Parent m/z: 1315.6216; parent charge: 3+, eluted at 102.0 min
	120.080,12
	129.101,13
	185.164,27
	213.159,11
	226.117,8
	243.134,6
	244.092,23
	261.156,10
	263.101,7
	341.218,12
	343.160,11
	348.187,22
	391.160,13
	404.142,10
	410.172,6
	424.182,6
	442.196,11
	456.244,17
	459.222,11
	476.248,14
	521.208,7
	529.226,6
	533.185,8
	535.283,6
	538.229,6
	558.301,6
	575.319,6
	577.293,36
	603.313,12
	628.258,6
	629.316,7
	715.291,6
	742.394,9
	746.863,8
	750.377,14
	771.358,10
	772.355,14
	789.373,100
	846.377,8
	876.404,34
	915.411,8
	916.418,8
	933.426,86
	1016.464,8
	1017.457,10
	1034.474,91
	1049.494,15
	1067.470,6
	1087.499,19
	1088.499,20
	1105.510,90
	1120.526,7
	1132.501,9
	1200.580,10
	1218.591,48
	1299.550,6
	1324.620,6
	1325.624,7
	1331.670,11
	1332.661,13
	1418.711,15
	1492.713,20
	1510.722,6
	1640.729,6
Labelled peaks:
y2 +NK 261.16
y3 +S 348.19
y4 +Q 476.25
y5 +T 577.29
y7 +PD 789.37
y8 +S 876.40
y9 +G 933.43
y10 +T 1034.47
y11 +A 1105.51
y12 +L 1218.59
y13 +L 1331.67
y14 +S 1418.71
b2 +LV 213.16
b3 +Q 341.22
b4 +D 456.24
b5 +F 603.31
b6 +F 750.38
b9 +SDD 1067.47
y1-18 129.10
y4-17 459.22
y7-18 771.36
y9-18 915.41
y10-18 1016.46
y10-17 1017.46
y11-18 1087.50
y12-18 1200.58
a2 185.16
a5 575.32
int EL 243.13
int QD 244.09
int DF 263.10
int VQD 343.16
int QDF 391.16
int SSND 404.14
int DFF 410.17
int PDTQ 442.20
int PDTQS 529.23
int QDFF 538.23
F immonium 120.08
y9-18 13C 916.42
y11-18 13C 1088.50
Putative peptide: LVQDFFSDDSVKEELELSSNDESLLATGSPDTQSNK (0.99)
Modifications: none
Error: +2.4 ppm
Cleavages seen: 18 of 35
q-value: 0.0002
Source protein: K(+) efflux antiporter 2 (KIW84_045189, A0A9D4XHX9)
Location: 359-394
Precursor neutral mass: 3943.843 Da
Order not fixed by the main ion series: L1-V2, S7-D9, S10-E22, P30-D31, N35-K36

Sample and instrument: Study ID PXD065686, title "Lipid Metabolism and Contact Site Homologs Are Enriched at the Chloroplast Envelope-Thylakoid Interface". The sample was obtained from Lathyrus oleraceus. Conditions of this sample: material: chloroplast membrane fraction; extract: sucrose gradient membrane fraction, in-gel tryptic digest. The proteins underwent trypsin digestion. Mass spectrometer used: Orbitrap Eclipse.